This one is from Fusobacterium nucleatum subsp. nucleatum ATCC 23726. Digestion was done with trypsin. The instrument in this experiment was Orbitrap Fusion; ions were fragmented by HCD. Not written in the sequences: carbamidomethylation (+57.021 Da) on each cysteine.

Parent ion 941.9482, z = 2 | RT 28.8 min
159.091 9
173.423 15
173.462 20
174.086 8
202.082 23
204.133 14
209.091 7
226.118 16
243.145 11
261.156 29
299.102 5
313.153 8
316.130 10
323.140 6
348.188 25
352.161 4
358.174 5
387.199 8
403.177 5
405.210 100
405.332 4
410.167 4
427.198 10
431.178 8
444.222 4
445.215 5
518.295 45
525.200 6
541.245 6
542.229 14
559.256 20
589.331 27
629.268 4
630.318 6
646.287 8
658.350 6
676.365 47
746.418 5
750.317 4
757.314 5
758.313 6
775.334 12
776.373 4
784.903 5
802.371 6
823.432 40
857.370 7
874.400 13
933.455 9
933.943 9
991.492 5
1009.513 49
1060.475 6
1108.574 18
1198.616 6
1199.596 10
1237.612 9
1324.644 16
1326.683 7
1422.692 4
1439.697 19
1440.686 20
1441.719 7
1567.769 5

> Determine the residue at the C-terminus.
Lysine (K).

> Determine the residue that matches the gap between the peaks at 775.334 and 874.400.
They sit 99.066 apart, and that matches valine (V) (residue mass 99.068).

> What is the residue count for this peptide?
Its length is 18 residues.

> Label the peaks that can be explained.
204.133 y2; 261.156 y3; 348.188 y4; 405.210 y5; 518.295 y6; 589.331 y7; 676.365 y8; 823.432 y9; 1009.513 y10; 1108.574 y11; 1237.612 y12; 1324.644 y13; 1439.697 y14; 1567.769 y15; 202.082 b2; 316.130 b3; 444.222 b4; 559.256 b5; 646.287 b6; 775.334 b7; 874.400 b8; 1060.475 b9; 243.145 y3-H2O; 387.199 y5-H2O; 658.350 y8-H2O; 991.492 y10-H2O; 299.102 b3-NH3; 427.198 b4-NH3; 541.245 b5-H2O; 542.229 b5-NH3; 757.314 b7-H2O; 857.370 b8-NH3; 174.086 a2; 933.455 p-NH3++; 358.174 internal NKD; 431.178 internal DSEV; 159.091 W immonium

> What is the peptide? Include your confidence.
#1 NSNKDSEVWFSAIGSGGK	99%